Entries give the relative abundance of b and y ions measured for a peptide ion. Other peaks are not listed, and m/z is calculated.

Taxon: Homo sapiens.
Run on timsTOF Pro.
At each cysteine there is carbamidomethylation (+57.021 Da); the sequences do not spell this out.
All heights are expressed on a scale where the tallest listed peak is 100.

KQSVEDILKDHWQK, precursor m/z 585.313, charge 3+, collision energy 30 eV
443.261,"80.3" b4
461.251,"15.8" y3
572.304,"31.6" b5
578.814,"82.9" b10^2
598.310,"38.2" y4
647.344,"67.1" b11^2
656.338,"94.7" y10^2
687.331,"51.3" b6
713.337,"56.6" y5
749.388,"38.2" y12^2
800.415,"67.1" b7
804.412,"32.9" b13^2
841.432,"100.0" y6
913.499,"27.6" b8

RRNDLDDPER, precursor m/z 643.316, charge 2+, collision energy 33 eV
401.214,"100.0" y3
427.252,"54.8" b3
516.241,"20.4" y4
631.268,"6.5" y5
744.352,"17.2" y6
770.390,"14.5" b6
859.379,"18.8" y7
885.417,"31.2" b7
973.422,"22.6" y8
1111.513,"14.0" b9

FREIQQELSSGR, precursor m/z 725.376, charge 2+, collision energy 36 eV
232.140,"41.3" y2
304.177,"90.7" b2
319.172,"33.3" y3
406.204,"62.6" y4
433.219,"32.0" b3
519.289,"14.7" y5
546.303,"52.0" b4
648.331,"28.0" y6
674.362,"61.3" b5
776.390,"74.7" y7
802.421,"30.7" b6
904.448,"100.0" y8
931.463,"16.0" b7
1017.532,"42.7" y9
1044.547,"52.0" b8
1275.633,"16.0" b11

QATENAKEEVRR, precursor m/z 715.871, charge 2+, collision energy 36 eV
200.103,"58.5" b2
301.151,"60.2" b3
331.220,"66.9" y2
430.193,"24.6" b4
430.288,"59.3" y3
544.236,"36.5" b5
559.331,"100.0" y4
615.273,"29.7" b6
688.374,"64.4" y5
743.368,"72.9" b7
816.469,"69.5" y6
872.411,"70.4" b8
887.506,"48.3" y7
1001.453,"50.8" b9
1001.549,"66.9" y8
1100.522,"8.5" b10
1130.591,"32.2" y9
1231.639,"20.3" y10
1256.623,"50.8" b11

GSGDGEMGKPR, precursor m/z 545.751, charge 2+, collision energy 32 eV
272.172,"100.0" y2
317.109,"48.4" b4
400.267,"85.3" y3
457.288,"97.9" y4
588.329,"90.5" y5
717.371,"26.3" y6
774.393,"67.4" y7
889.420,"23.2" y8
946.441,"23.2" y9

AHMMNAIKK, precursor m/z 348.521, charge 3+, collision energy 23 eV
209.103,"87.7" b2
275.208,"98.2" y2
340.144,"21.1" b3
388.292,"86.0" y3
459.329,"100.0" y4
573.372,"82.5" y5
585.227,"70.2" b5
656.264,"42.1" b6
835.453,"45.6" y7

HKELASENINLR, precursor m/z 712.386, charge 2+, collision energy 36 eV
266.161,"100.0" b2
395.204,"30.6" b3
402.246,"86.5" y3
508.288,"43.2" b4
579.325,"25.2" b5
629.373,"29.7" y5
758.416,"19.8" y6
845.448,"20.7" y7
916.485,"39.6" y8
1029.569,"22.5" y9
1158.611,"49.6" y10

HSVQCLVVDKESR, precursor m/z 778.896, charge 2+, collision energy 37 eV
225.098,"90.4" b2
262.151,"63.0" y2
324.167,"75.3" b3
391.194,"75.3" y3
452.225,"100.0" b4
519.289,"71.2" y4
612.256,"46.6" b5
634.315,"75.3" y5
725.340,"71.2" b6
733.384,"56.2" y6
824.408,"30.1" b7
832.452,"63.0" y7
923.477,"67.1" b8
945.536,"76.7" y8
1038.504,"31.5" b9
1105.567,"13.7" y9
1166.599,"47.9" b10
1233.626,"31.5" y10
1295.641,"91.8" b11
1332.694,"64.4" y11
1382.673,"78.1" b12
1419.726,"15.1" y12

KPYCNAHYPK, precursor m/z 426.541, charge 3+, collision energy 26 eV
389.218,"47.8" b3
407.229,"21.7" y3
445.203,"53.3" y7^2
526.735,"100.0" y8^2
544.288,"58.7" y4
575.261,"43.5" y9^2
729.368,"77.2" y6
889.398,"25.0" y7
1052.462,"56.5" y8

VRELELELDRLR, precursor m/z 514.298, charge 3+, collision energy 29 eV
288.203,"79.0" y2
444.304,"100.0" y3
498.303,"27.6" b4
578.838,"43.4" y9^2
627.346,"56.6" b5
643.359,"72.4" y10^2
740.430,"29.0" b6
869.473,"14.5" b7
1097.584,"13.2" b9

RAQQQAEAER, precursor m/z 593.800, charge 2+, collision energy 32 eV
375.199,"100.0" y3
484.263,"36.8" b4
504.241,"32.3" y4
612.321,"61.8" b5
683.358,"39.7" b6
703.337,"14.7" y6
812.401,"54.4" b7
883.438,"64.7" b8
1012.481,"52.9" b9
1030.491,"35.3" y9